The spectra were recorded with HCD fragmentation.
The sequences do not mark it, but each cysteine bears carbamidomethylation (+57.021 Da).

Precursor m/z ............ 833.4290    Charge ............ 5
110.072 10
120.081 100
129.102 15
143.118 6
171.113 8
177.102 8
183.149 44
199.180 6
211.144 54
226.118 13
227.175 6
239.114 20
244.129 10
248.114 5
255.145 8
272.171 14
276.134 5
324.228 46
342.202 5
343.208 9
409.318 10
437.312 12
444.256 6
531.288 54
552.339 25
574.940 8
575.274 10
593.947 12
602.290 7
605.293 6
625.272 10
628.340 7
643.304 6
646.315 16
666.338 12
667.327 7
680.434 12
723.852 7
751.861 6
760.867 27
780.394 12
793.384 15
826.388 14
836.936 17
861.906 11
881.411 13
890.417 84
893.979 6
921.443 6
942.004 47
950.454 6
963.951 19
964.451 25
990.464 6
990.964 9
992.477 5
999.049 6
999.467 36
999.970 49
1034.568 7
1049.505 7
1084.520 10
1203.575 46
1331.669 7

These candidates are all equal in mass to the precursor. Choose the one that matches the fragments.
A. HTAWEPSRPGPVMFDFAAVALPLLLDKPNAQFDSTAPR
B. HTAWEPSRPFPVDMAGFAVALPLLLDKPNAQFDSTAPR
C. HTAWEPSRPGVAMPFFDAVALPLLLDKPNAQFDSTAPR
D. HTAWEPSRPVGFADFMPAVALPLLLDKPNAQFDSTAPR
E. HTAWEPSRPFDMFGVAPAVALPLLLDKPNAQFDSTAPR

Answer: B
b and y ions matched to peaks: 22 for A, 29 for B, 22 for C, 22 for D and 23 for E.

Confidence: high
Labelled peaks: Imm-H at 110.07, Imm-F at 120.08, internal AV-CO at 143.12, internal AV at 171.11, internal LP-CO at 183.15, internal LL-CO at 199.18, internal LP at 211.14, internal LL at 227.18, b2 at 239.11, internal DK at 244.13, y2-NH3 at 255.15, y2 at 272.17, internal QF at 276.13, internal LPL at 324.23, internal LLD at 342.20, y3 at 343.21, internal LPLL at 437.31, y4 at 444.26, y5 at 531.29, internal PLLLD at 552.34, b15³⁺ at 574.94, b15³⁺ M+1 at 575.27, b16³⁺ at 593.95, y11²⁺ at 602.29, b10²⁺ at 605.29, b5 at 625.27, y17³⁺ at 628.34, y6 at 646.32, y12²⁺ at 666.34, internal PLLLDK at 680.43, y13²⁺ at 723.85, b13-H2O²⁺ at 751.86, b13²⁺ at 760.87, y14²⁺ at 780.39, y7 at 793.38, b14²⁺ at 826.39, y15²⁺ at 836.94, b15²⁺ at 861.91, b16-H2O²⁺ at 881.41, b16²⁺ at 890.42, y8 at 921.44, y17²⁺ at 942.00, b17²⁺ at 963.95, b17²⁺ M+1 at 964.45, b18-H2O²⁺ at 990.46, b18-NH3²⁺ at 990.96, y9 at 992.48, b18²⁺ at 999.47, b18²⁺ M+1 at 999.97, b20²⁺ at 1084.52, y11 at 1203.58, y12 at 1331.67